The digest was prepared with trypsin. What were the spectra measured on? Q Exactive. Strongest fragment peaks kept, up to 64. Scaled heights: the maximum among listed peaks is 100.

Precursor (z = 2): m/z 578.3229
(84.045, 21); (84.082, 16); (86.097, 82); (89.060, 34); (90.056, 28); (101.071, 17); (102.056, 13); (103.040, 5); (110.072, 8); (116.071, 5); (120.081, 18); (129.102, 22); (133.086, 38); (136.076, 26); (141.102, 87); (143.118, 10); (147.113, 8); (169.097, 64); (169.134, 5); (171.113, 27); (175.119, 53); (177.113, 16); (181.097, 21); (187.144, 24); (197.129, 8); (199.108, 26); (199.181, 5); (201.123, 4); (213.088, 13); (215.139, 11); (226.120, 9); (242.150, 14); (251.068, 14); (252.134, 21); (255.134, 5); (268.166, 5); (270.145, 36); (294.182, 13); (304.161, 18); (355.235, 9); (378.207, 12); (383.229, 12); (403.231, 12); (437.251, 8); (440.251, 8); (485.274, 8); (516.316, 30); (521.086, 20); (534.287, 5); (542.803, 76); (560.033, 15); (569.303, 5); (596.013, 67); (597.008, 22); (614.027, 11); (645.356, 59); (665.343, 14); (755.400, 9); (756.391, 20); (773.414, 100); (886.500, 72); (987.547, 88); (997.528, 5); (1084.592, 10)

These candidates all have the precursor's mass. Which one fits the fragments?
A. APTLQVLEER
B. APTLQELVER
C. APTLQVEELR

B, namely APTLQELVER.

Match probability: 99%
Peaks accounted for: y1 = 175.119 | y2 = 304.161 | y3 = 403.231 | y4 = 516.316 | y5 = 645.356 | y6 = 773.414 | y7 = 886.500 | y8 = 987.547 | y9 = 1084.592 | y9^2 = 542.803 | b2 = 169.097 | b3 = 270.145 | b4 = 383.229 | y6-H2O = 755.400 | y6-NH3 = 756.391 | y6-H2O^2 = 378.207 | y8-H2O^2 = 485.274 | y9-NH3^2 = 534.287 | b3-H2O = 252.134 | a2 = 141.102 | a3 = 242.150 | a4 = 355.235 | internal PT-CO = 171.113 | internal PT-H2O = 181.097 | internal TL-CO = 187.144 | internal TL-H2O = 197.129 | internal PT = 199.108 | internal TL = 215.139 | internal PTLQ = 440.251 | Imm-E-H2O = 84.045 | Imm-L/I = 86.097 | Imm-Q = 101.071 | Imm-E = 102.056